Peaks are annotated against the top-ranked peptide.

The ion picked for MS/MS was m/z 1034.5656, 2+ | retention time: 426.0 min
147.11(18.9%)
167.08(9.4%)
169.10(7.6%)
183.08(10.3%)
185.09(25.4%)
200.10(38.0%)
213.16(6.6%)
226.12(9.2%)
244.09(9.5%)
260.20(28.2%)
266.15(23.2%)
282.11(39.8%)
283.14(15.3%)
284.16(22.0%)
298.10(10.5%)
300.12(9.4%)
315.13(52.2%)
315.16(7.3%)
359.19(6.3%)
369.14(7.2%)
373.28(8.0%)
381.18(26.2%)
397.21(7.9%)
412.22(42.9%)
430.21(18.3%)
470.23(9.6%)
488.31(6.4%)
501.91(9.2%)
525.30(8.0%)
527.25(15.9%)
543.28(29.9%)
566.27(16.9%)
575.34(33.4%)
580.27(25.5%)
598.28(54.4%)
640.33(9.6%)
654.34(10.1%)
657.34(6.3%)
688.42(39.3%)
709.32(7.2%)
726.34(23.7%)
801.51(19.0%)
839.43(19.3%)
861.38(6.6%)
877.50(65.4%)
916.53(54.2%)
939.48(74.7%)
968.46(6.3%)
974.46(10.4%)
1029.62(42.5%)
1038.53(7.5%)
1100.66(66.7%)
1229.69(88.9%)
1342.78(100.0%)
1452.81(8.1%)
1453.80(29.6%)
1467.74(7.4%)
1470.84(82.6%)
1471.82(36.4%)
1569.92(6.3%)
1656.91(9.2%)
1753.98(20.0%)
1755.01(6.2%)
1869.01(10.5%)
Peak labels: 147.11 -> y1 +K, 260.20 -> y2 +L, 373.28 -> y3 +I, 488.31 -> y4 +D, 575.34 -> y5 +S, 688.42 -> y6 +L, 801.51 -> y7 +I, 916.53 -> y8 +D, 1029.62 -> y9 +L, 1100.66 -> y10 +A, 1229.69 -> y11 +E, 1342.78 -> y12 +L, 1470.84 -> y13 +Q, 1569.92 -> y14 +V, 1656.91 -> y15 +S, 1753.98 -> y16 +P, 877.50 -> y16(2+), 1869.01 -> y17 +D, 200.10 -> b2 +AQ, 315.13 -> b3 +D, 598.28 -> b6 +PSV, 726.34 -> b7 +Q, 839.43 -> b8 +L, 968.46 -> b9 +E, 1452.81 -> y13-H2O, 1453.80 -> y13-NH3, 183.08 -> b2-NH3, 298.10 -> b3-NH3, 580.27 -> b6-H2O, 709.32 -> b7-NH3, 167.08 -> int(PS-H2O), 185.09 -> int(PS), 244.09 -> int(QD), 266.15 -> int(PSV-H2O), 282.11 -> int(DPS-H2O), 284.16 -> int(PSV), 300.12 -> int(DPS), 412.22 -> int(PSVQ), 525.30 -> int(PSVQL)
Match: AQDPSVQLEALDILSDILK
Confidence: 0.99
Modifications: none; Molecular formula: C91H154N22O32; Mass error: +3.2 ppm; Matched intensity: 76%; Bond coverage: 17 of 18; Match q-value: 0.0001; Source protein: TATA-binding protein interacting (TIP20) domain-containing protein (TRIADDRAFT_51005, B3SA82); Residues: 142-160; Observed mass: 2067.117 Da; Order not fixed by the main ion series: A1-Q2

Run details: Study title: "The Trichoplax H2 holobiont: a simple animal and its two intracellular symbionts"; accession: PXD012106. The analysed material came from Trichoplax sp. H2. Metaproteomics of whole Trichoplax H2 animals hosting two intracellular bacterial symbionts. Pooled samples of 10 or 30 individuals were analysed to characterise symbiont physiology. No experimental contrast between conditions is designed. Recorded for this sample: material: whole animals. Proteins were proteolysed with trypsin. Run on Q Exactive, fragmented with HCD.